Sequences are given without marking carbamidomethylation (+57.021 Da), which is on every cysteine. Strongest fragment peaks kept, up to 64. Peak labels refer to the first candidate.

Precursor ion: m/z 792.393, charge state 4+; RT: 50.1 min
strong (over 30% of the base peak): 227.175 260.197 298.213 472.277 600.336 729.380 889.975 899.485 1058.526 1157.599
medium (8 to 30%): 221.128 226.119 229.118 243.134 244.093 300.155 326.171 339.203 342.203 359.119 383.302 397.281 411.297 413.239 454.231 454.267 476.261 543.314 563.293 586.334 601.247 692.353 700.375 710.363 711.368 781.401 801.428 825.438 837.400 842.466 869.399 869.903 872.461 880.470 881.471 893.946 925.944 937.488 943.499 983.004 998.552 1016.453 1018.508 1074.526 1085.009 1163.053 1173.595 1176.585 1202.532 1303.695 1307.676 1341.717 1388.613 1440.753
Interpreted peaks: 260.20 (y2 +LK), 472.28 (y4 +PD), 543.31 (y5 +A), 600.34 (y6 +G), 729.38 (y7 +E), 842.47 (y8 +L), 899.49 (y9 +G), 998.55 (y10 +V), 1303.70 (y13 +SFA), 1440.75 (y14 +H), 889.98 (y17 2+ +PQL), 243.13 (b2 +IE), 601.25 (b5 +DNE), 1016.45 (b9), 1202.53 (b10 +W), 1388.61 (b11 +W), 1085.01 (b18 2+), 1163.05 (b20 2+ +VG), 454.27 (y4-H2O), 711.37 (y7-H2O), 825.44 (y8-NH3), 881.47 (y9-H2O), 226.12 (int. PQ), 229.12 (int. DL), 244.09 (int. NE), 300.16 (int. GLE), 326.17 (int. PDL), 339.20 (int. PQL), 359.12 (int. EDN), 476.26 (int. PQLH), 563.29 (int. PQLHS), 710.36 (int. PQLHSF)
Top candidate: IEDNEKSEAWWPQLHSFAVGLEGAPDLK [secure]
Modified residues: none
Formula: C144H212N36O45
Cleavages seen: 15 of 27
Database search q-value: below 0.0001
Protein: asparagine synthase (glutamine-hydrolyzing) (asnB, B6EHL2)
Location: 255-282
Species: Aliivibrio salmonicida
Precursor neutral mass: 3165.543 Da

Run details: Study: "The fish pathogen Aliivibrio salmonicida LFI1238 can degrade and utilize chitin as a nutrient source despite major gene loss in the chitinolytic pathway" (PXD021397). The sample analysed here came from Aliivibrio salmonicida LFI1238. Experimental condition: strain: LFI1238; medium: minimal medium with 1% beta-chitin as sole carbon source; time: mid-exponential phase. Digestion was done with trypsin. Note that the data were acquired on Q Exactive with HCD fragmentation.